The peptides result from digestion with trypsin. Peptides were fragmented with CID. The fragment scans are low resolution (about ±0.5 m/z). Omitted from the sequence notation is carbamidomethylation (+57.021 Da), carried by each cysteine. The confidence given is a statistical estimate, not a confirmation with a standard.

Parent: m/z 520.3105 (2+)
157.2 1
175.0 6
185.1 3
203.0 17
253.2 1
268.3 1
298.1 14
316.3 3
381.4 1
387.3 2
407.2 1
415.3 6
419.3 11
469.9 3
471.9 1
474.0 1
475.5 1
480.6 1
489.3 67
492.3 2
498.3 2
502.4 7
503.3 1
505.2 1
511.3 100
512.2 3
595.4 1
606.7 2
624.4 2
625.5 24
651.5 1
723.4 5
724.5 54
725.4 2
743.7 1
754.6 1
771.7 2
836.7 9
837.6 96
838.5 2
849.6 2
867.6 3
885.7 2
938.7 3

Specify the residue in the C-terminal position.
The residue is lysine (K).

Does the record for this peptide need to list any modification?
Yes: a heavy SILAC label on K9.

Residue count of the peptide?
A total of 9 residues.

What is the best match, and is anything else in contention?
TTLVDELLK[+8.0142]
Chance of being right: 99%

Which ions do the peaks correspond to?
- 511.3: precursor-H2O^2
- 837.6: y7
- 724.5: y6
- 625.5: y5
- 203.0: b2
- 298.1: b3-H2O
- 419.3: y7^2
- 502.4: a5
- 175.0: a2
- 415.3: b4
- 867.6: b8-H2O
- 316.3: b3
- 185.1: b2-H2O
- 938.7: y8
- 469.9: y8^2
- 838.5: y7 13C
- 387.3: a4
- 885.7: b8
- 492.3: y4-H2O
- 725.4: y6 13C